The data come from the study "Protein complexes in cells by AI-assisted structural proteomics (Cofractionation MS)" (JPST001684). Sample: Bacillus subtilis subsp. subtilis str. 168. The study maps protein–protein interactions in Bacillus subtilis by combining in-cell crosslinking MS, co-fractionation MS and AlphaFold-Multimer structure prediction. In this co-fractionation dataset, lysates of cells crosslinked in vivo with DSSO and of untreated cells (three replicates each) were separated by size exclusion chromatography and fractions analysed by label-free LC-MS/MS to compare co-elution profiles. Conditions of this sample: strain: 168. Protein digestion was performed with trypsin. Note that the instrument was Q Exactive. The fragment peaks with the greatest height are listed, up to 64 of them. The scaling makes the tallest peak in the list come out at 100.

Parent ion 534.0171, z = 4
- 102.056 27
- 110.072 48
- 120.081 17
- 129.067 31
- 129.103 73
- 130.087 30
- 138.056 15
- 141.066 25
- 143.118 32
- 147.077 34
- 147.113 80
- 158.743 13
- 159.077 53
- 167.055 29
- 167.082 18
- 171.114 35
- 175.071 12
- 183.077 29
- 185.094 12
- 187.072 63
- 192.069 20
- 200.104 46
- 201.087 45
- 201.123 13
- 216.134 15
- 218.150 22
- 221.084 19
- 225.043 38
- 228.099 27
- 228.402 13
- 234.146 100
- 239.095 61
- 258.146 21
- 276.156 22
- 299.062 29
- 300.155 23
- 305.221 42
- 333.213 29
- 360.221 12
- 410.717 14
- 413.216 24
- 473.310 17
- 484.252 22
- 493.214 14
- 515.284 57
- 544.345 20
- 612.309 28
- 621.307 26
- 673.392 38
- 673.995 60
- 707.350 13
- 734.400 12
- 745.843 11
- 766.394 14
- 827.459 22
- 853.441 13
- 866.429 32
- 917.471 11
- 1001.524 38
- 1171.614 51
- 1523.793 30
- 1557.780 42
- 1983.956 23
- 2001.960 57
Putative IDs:
1) IGEEFGGRDHTTVIHAHEK, almost certain
Mods: none; Monoisotopic mass: 2132.0399 Da; Precursor mass error: -0.3 ppm; Backbone bonds with an ion: 10 of 18; From protein: Chromosomal replication initiator protein DnaA (dnaA, P05648); Organism: Bacillus subtilis; Order not shown by the fragments: E4-F5, G6-V13
Peak assignments:
m/z 147.113: y1
m/z 276.156: y2
m/z 413.216: y3
m/z 484.252: y4
m/z 621.307: y5
m/z 734.400: y6
m/z 1557.780: y14
m/z 917.471: y16(2+)
m/z 673.995: y18(3+)
m/z 171.114: b2
m/z 300.155: b3
m/z 129.103: y1-H2O
m/z 130.087: y1-NH3
m/z 258.146: y2-H2O
m/z 2001.960: y18-H2O
m/z 143.118: a2
m/z 102.056: imm. E
m/z 110.072: imm. H
m/z 120.081: imm. F